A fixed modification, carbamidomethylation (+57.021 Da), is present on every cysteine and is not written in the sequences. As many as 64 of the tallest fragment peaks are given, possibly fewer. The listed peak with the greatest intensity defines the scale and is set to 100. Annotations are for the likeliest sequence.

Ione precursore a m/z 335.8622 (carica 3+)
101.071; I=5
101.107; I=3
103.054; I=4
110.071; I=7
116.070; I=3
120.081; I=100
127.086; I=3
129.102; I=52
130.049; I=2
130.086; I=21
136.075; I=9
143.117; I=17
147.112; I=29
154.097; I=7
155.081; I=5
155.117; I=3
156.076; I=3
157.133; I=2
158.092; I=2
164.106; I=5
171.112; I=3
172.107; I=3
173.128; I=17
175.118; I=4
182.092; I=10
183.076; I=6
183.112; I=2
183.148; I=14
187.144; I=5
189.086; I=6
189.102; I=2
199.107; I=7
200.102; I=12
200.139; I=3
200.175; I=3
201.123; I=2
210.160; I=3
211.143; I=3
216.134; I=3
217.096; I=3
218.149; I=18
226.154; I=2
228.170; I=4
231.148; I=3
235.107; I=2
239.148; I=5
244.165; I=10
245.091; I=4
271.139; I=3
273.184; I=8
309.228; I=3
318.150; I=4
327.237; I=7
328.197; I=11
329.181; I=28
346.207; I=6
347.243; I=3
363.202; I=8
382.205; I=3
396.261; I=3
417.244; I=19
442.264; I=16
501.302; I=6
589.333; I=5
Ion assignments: 101.07 imm Q | 101.11 a1 | 120.08 imm F | 129.10 y1-H2O | 130.09 y1-NH3 | 147.11 y1 | 155.12 b3-H2O++ | 172.11 AQ-CO internal | 200.10 AQ internal | 200.14 y2-H2O | 200.18 a2 | 201.12 y2-NH3 | 210.16 b2-H2O | 211.14 b2-NH3 | 218.15 y2 | 228.17 b2 | 271.14 AQA internal | 309.23 b3-H2O | 327.24 b3 | 328.20 y3-H2O | 329.18 y3-NH3 | 346.21 y3 | 417.24 y4 | 442.26 b4 | 589.33 b5
Best match: KVVDFAQAK (0.99)
Mods: none; Monoisotopic mass: 1004.5655 Da; Precursor error: -0.7 ppm; Share of listed intensity explained: 63%; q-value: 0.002; Order not fixed by the main ion series: K1-V2

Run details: Source species: Saccharomycopsis capsularis. Cells from YM agar (25 °C, 24 days) lysed and digested with LysC/trypsin using Preomics iST kit, with or without iST fractionation; C18 nanoLC, 60 or 180 min gradient, Q Exactive DDA top-12 HCD. Sample details: strain: Y-17639; genotype: wild type; material: cells; medium: YM agar; time: 24 days; condition: sporulation. Protein digestion was performed with trypsin. The data come from Q Exactive. Multiply charged fragments may be listed at their singly charged m/z, since the data were charge-deconvoluted.